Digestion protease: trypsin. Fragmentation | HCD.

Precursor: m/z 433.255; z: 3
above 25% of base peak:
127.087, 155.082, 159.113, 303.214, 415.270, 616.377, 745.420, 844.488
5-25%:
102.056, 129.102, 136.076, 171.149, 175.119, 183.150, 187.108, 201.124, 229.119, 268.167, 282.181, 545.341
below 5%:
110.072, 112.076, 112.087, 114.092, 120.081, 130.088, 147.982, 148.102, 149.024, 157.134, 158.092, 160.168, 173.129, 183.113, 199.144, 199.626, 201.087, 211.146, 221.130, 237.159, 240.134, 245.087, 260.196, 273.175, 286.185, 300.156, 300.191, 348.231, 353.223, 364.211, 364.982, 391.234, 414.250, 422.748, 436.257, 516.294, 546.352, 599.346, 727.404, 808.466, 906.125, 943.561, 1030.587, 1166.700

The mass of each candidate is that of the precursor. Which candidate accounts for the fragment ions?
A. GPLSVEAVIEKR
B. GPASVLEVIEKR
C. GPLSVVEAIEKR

Answer: C (GPLSVVEAIEKR).

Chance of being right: 0.99
Marked peaks:
  175.119 y_1+
  303.214 y_2+
  545.341 y_4+
  273.175 y_4++
  616.377 y_5+
  745.420 y_6+
  844.488 y_7+
  422.748 y_7++
  943.561 y_8+
  1030.587 y_9+
  155.082 b_2+
  268.167 b_3+
  158.092 y_1-NH3+
  286.185 y_2-NH3+
  414.250 y_3-H2O+
  599.346 y_5-NH3+
  727.404 y_6-H2O+
  364.211 y_6-H2O++
  436.257 b_5-H2O+
  127.087 a_2+
  159.113 int. SV-CO
  171.149 int. VV-CO
  173.129 int. LS-CO
  183.113 int. LS-H2O
  183.150 int. PL-CO
  187.108 int. SV
  199.144 int. VV
  201.087 int. EA
  201.124 int. LS
  211.146 int. PL
  229.119 int. VE
  282.181 int. LSV-H2O
  300.156 int. VEA
  300.191 int. LSV
  102.056 immonium E
  112.087 immonium R-NH3